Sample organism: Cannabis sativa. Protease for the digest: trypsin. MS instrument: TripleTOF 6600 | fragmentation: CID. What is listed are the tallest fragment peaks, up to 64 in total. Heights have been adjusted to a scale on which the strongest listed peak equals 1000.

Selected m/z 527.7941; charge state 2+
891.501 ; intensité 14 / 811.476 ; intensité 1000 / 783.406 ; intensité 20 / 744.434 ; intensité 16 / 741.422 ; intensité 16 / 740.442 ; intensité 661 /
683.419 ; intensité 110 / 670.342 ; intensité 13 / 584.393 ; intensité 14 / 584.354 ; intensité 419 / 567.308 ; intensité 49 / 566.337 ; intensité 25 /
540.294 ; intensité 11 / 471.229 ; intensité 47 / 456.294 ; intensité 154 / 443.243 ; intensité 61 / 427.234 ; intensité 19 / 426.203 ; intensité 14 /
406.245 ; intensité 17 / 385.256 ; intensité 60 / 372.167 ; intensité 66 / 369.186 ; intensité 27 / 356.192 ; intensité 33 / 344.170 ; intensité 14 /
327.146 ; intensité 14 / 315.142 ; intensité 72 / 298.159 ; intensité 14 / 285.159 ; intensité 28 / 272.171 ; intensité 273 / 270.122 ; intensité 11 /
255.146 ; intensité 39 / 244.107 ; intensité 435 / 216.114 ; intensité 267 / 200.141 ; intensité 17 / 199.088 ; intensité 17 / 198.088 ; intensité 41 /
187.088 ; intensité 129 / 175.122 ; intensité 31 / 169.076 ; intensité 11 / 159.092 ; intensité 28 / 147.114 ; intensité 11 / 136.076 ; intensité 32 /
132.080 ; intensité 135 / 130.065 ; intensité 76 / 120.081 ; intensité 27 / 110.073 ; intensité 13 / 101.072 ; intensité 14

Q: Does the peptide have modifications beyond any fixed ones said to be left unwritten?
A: No.

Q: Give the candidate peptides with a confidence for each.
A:
#1 GWAGVQAIPR, 99%

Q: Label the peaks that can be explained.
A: y(1) = 175.122, y(2) = 272.171, y(3) = 385.256, y(4) = 456.294, y(5) = 584.354, y(6) = 683.419, y(7) = 740.442, y(8) = 811.476, y(8)++ = 406.245, b(2) = 244.107, b(3) = 315.142, b(4) = 372.167, b(5) = 471.229, b(7) = 670.342, b(8) = 783.406, y(2)-NH3 = 255.146, a(2) = 216.114, a(4) = 344.170, a(5) = 443.243, int. AGVQ = 356.192, immonium Q = 101.072, immonium W = 159.092

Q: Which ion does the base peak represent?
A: Ion y(8) is the peak at m/z 811.476: the last 8 residues (AGVQAIPR), charge 1+.

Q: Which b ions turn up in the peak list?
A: b2, b3, b4, b5, b7 and b8.

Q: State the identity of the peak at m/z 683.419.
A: m/z 683.419 is y(6): the last 6 residues (VQAIPR), charge 1+.

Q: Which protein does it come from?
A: Beta-fructofuranosidase (LOC115699684, A0A803QKE4), residues 349 to 358 (not unique: other genes encoding it, 1).